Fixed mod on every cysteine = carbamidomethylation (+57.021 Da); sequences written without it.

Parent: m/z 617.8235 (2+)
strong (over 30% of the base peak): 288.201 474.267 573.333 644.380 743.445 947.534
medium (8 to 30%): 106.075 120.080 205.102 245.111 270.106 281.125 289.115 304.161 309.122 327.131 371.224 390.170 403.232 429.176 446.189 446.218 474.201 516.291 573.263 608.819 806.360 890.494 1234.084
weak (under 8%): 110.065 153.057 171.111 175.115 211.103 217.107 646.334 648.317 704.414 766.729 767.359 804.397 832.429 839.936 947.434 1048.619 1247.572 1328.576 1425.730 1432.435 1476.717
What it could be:
* EGTGFVAVADLR: 0.99
Modified residues: none | Formula: C54H87N15O18 | Calculated monoisotopic mass: 1233.6354 Da | Error: -2.4 ppm | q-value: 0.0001 | Stretches of unproven order: E1-T3, L11-R12
Matched peaks: 288.20 is y2, 403.23 is y3, 474.27 is y4, 573.33 is y5, 644.38 is y6, 743.45 is y7, 890.49 is y8, 947.53 is y9, 832.43 is b9, 947.43 is b10, 270.11 is b3-H2O, 327.13 is b4-H2O, 474.20 is b5-H2O, 573.26 is b6-H2O, 608.82 is precursor-H2O(2+), 171.11 is internal-VA, 120.08 is immonium F

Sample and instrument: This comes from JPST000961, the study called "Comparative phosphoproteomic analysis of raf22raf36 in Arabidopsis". The sample analysed here came from Arabidopsis thaliana. Protease for the digest: trypsin. The instrument in this experiment was TripleTOF 5600.